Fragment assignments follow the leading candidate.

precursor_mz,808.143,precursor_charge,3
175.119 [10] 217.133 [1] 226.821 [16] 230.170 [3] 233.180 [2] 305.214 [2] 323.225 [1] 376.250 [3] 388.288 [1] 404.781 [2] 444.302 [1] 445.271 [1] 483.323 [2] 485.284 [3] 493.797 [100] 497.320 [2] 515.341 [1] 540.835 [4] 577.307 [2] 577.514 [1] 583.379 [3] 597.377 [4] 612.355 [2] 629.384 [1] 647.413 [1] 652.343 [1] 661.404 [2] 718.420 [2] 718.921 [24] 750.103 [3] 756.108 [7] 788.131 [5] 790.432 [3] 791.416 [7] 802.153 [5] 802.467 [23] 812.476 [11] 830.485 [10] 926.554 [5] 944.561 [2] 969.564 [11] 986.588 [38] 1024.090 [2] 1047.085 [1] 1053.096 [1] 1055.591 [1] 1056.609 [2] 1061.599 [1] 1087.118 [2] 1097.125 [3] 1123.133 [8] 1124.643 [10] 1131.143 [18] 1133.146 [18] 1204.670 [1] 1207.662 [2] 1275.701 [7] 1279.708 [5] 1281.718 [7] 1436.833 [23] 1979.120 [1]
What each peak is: 175.119 -> y1; 444.302 -> y3; 515.341 -> y4; 629.384 -> y5; 445.271 -> y7++; 986.588 -> y8; 493.797 -> y8++; 1024.090 -> y15++; 376.250 -> b1; 404.781 -> b2++; 497.320 -> b4++; 540.835 -> b5++; 597.377 -> b6++; 661.404 -> b7++; 1436.833 -> b8; 718.921 -> b8++; 1979.120 -> b13; 612.355 -> y5-NH3; 969.564 -> y8-NH3; 485.284 -> y8-NH3++; 802.467 -> parent-NH3+++; 305.214 -> tag ion
Candidates: {"[TMTpro]-AK[TMTpro]GQSLQDPFLNALRR": 0.99}
Formula: C95[13C]14H182N28[15N]4O29
Calculated mass: 2421.4102 Da
Bond coverage: 12 of 15
Observed mass: 2421.407 Da

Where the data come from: For digestion, trypsin was used. Measurements were performed with Orbitrap Fusion Lumos as the instrument.